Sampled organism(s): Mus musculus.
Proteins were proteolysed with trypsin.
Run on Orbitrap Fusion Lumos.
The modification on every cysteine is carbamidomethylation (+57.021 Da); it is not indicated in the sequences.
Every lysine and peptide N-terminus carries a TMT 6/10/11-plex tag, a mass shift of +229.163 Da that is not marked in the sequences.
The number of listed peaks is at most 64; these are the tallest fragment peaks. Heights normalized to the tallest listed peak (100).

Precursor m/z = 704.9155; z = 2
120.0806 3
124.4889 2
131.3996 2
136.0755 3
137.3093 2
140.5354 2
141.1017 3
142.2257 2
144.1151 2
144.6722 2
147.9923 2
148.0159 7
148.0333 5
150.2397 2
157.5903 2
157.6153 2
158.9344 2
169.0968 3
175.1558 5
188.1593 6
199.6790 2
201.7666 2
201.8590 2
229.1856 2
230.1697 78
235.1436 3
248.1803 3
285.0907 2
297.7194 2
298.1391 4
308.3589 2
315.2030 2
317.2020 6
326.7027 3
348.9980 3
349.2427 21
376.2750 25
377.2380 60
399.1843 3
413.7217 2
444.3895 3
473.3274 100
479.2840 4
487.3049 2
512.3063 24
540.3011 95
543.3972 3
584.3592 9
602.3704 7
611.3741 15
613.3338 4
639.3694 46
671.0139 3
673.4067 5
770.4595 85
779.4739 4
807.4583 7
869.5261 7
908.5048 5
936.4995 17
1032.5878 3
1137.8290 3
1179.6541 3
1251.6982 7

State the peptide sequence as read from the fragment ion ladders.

For precursor m/z 704.9155 and charge 2+: neutral mass 1407.816 Da.

Start at 19.018 (water plus a proton) and follow the y series from the C-terminus:
y1 376.2750: +357.2572 = K(+229.16)
y2 473.3274: +97.0524 = P
y3 602.3704: +129.0430 = E
y4 673.4067: +71.0363 = A
y5 770.4595: +97.0528 = P
y6 869.5261: +99.0666 = V
y7 1032.5878: +163.0617 = Y
Final y -> MH+: 376.24 = F with the terminal +229.16

Reading the b ions from the N-terminus, with a proton (1.007) as the start:
b1 377.2380: +376.2307 = F with the terminal +229.16
b2 540.3011: +163.0631 = Y
b3 639.3694: +99.0683 = V
b5 807.4583: +168.0889 = possibly A + P
b6 936.4995: +129.0412 = E
Subtract the last b ion from the whole peptide (MH+, less water): 454.31 = possibly K(+229.16) + P

Assigned peptide FYVPAEPK, theoretical mass 1407.817 Da.

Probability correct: 99%
Peak identities:
120.08	immonium F
136.08	immonium Y
141.10	int PA-CO
169.10	int PA
230.17	whole tag
298.14	int PAE
349.24	a1+
376.28	y1+
377.24	b1+
473.33	y2+
512.31	a2+
540.30	b2+
584.36	y3-H2O+
602.37	y3+
611.37	a3+
639.37	b3+
673.41	y4+
770.46	y5+
807.46	b5+
869.53	y6+
908.50	a6+
936.50	b6+
1032.59	y7+